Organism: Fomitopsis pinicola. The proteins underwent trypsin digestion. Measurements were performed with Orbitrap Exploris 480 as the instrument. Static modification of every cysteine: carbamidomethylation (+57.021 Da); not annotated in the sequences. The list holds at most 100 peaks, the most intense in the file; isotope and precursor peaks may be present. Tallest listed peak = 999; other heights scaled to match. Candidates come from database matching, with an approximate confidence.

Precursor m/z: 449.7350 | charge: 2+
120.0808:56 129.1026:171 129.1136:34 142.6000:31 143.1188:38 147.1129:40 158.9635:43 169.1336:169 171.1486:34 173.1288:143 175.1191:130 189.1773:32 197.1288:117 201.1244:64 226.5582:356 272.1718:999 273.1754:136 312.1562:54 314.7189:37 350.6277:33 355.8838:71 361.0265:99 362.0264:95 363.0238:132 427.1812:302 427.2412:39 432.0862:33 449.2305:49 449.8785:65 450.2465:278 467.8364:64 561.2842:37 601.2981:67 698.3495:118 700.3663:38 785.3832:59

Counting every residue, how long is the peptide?
8 amino acid residues.

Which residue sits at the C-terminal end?
It is arginine (R).

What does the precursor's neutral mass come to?
M = (m/z − 1.00728) × 2 = 897.455 Da.

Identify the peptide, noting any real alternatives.
ISPVDDPR (99%)

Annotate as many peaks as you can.
R immonium at 129.1136, internal-PV-CO at 169.1336, a2 at 173.1288, y1 at 175.1191, internal-PV at 197.1288, b2 at 201.1244, y2 at 272.1718, y2 iso1 at 273.1754, internal-PVD at 312.1562, internal-PVDD at 427.1812, y5 at 601.2981, y6 at 698.3495, y7 at 785.3832

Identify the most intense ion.
At m/z 272.1718 the ion is y2, which denotes the last 2 residues (PR), charge 1+.

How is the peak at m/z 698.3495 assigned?
m/z 698.3495 corresponds to y6, i.e. the last 6 residues (PVDDPR), charge 1+.

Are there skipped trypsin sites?
No, none.

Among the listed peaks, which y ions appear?
y1, y2, y5, y6 and y7.